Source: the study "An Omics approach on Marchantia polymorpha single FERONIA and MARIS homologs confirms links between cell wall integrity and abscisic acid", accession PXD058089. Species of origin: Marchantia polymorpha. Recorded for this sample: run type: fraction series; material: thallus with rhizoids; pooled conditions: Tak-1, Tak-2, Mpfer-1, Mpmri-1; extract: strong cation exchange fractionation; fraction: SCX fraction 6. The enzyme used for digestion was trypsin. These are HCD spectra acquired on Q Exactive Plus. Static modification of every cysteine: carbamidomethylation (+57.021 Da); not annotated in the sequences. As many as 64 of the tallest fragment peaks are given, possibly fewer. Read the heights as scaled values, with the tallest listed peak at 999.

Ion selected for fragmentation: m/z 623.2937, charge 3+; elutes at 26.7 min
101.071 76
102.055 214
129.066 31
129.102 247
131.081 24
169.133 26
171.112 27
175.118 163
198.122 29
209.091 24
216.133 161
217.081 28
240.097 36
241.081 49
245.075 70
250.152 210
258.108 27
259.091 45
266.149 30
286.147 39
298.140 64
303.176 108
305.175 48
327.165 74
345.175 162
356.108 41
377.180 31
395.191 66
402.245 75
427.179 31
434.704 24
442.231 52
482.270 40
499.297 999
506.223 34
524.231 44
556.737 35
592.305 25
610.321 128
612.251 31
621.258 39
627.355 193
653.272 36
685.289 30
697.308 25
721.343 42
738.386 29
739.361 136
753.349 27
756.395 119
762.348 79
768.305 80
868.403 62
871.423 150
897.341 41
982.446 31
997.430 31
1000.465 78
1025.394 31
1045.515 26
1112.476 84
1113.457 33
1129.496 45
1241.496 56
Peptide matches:
#1 SKEPPAEEEDEQPVQR - secure, 99%
Modified residues: none
Theoretical neutral mass: 1866.8595 Da
Precursor mass error: -0.1 ppm
Explained intensity: 83%
Backbone bonds with an ion: 13 of 15
Neutral mass: 1866.859 Da
Residues the ladder does not order: S1-K2, P5-A6
Fragment assignments:
101.071,immonium Q
102.055,immonium E
175.118,y(1)
198.122,b(2)-H2O
216.133,b(2)
217.081,ED-CO internal
240.097,EQ-H2O internal
241.081,EE-H2O internal
245.075,ED internal
250.152,y(4) 2+
258.108,EQ internal
259.091,EE internal
266.149,PPA internal
286.147,y(2)-NH3
298.140,PAE internal
303.176,y(2)
327.165,b(3)-H2O
345.175,b(3)
395.191,EPPA internal
402.245,y(3)
427.179,PAEE internal
434.704,b(8) 2+
442.231,b(4)
482.270,y(4)-NH3
499.297,y(4)
524.231,PPAEE internal
556.737,b(10) 2+
592.305,b(6)-H2O
610.321,b(6)
612.251,b(11)-H2O 2+
621.258,b(11) 2+
627.355,y(5)
653.272,PPAEEE internal
685.289,b(12) 2+
721.343,b(7)-H2O
738.386,y(6)-H2O
739.361,b(7)
753.349,y(13)-H2O 2+
756.395,y(6)
762.348,y(13) 2+
868.403,b(8)
871.423,y(7)
982.446,y(8)-H2O
1000.465,y(8)
1112.476,b(10)
1129.496,y(9)